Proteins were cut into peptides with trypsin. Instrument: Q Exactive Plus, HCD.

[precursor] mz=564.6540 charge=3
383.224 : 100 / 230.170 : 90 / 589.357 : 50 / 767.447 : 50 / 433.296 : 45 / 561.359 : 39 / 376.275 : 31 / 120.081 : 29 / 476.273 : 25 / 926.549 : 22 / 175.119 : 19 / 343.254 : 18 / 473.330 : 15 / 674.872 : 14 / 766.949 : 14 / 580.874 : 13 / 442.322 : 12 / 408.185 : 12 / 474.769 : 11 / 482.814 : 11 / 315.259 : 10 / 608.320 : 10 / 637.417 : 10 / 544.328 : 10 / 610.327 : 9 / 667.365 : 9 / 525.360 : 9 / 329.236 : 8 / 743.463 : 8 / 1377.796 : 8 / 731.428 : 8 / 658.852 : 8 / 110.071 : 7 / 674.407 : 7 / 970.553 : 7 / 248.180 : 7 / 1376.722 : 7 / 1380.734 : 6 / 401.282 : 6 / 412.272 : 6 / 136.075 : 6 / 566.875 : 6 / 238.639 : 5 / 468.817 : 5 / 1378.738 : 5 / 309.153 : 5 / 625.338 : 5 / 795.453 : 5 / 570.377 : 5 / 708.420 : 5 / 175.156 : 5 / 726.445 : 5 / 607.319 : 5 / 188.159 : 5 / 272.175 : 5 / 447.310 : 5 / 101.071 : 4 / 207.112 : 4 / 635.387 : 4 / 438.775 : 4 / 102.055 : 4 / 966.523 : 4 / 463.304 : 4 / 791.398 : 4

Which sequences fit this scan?
(tmt)-VM(ox)LPPNSFQGK(tmt)
Reliability: very strong
Could also be: n/a

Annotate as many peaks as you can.
| m/z | ion |
|---|---|
| 376.275 | y1 |
| 433.296 | y2 |
| 561.359 | y3 |
| 708.420 | y4 |
| 795.453 | y5 |
| 329.236 | b1 |
| 476.273 | b2 |
| 589.357 | b3 |
| 544.328 | y3-NH3 |
| 412.272 | b2-CH4SO |
| 525.360 | b3-CH4SO |
| 966.523 | b7-H2O |
| 309.153 | PPN internal |
| 101.071 | imm Q |
| 120.081 | imm F |
| 230.170 | tag ion |

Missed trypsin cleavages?
None present.

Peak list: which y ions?
y1, y2, y3, y4 and y5.

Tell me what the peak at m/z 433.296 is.
For m/z 433.296, the assignment is y2: the last 2 residues (GK), charge 1+.